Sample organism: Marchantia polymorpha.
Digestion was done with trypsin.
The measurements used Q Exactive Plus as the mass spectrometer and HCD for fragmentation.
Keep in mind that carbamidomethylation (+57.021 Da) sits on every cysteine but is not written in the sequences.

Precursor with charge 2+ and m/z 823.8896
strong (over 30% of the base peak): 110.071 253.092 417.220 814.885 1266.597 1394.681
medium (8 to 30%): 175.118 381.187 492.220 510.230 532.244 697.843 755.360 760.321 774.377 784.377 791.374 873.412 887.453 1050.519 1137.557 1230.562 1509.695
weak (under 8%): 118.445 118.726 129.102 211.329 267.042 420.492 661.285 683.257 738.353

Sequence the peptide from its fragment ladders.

With a charge of 2+, the precursor at m/z 823.8896 amounts to 1645.765 Da as a neutral molecule.

y series, read from the C-terminus, starting from water plus a proton (19.018):
y1 175.118: +156.100 = R
y ion 417.220: +242.102 = a gap, perhaps N + Q
y ion 532.244: +115.024 = D
y ion 661.285: +129.041 = E
y ion 774.377: +113.092 = L/I
y ion 887.453: +113.076 = L/I
y ion 1050.519: +163.066 = Y
y ion 1137.557: +87.038 = S
y ion 1266.597: +129.040 = E
y ion 1394.681: +128.084 = K
y ion 1509.695: +115.014 = D
Last y -> MH+ (whole peptide): 137.08 = H

Series: b; read from: N-terminus; start: a proton (1.007):
b2 253.092: +252.085 = a gap, perhaps D + H
b3 381.187: +128.095 = K
b4 510.230: +129.043 = E
b6 760.321: +250.091 = a gap, perhaps S + Y
b7 873.412: +113.091 = L/I
b ion 1230.562: +357.150 = unidentified residues

Combined: HDKESYLLED[242.102]R. These steps give only the mass of each gap. Any L could be I.

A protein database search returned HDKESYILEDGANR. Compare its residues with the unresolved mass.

GAN weighs 242.102, for the gap of 242.102.
Calculated mass 1645.770 Da; observed 1645.765 Da.

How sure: high
Fragment matches: 110.071 immonium H, 175.118 y1, 253.092 b2, 381.187 b3, 417.220 y4, 492.220 b4-H2O, 510.230 b4, 532.244 y5, 661.285 y6, 697.843 y12++, 755.360 y13++, 760.321 b6, 774.377 y7, 814.885 parent-H2O++, 873.412 b7, 887.453 y8, 1050.519 y9, 1137.557 y10, 1230.562 b10, 1266.597 y11, 1394.681 y12, 1509.695 y13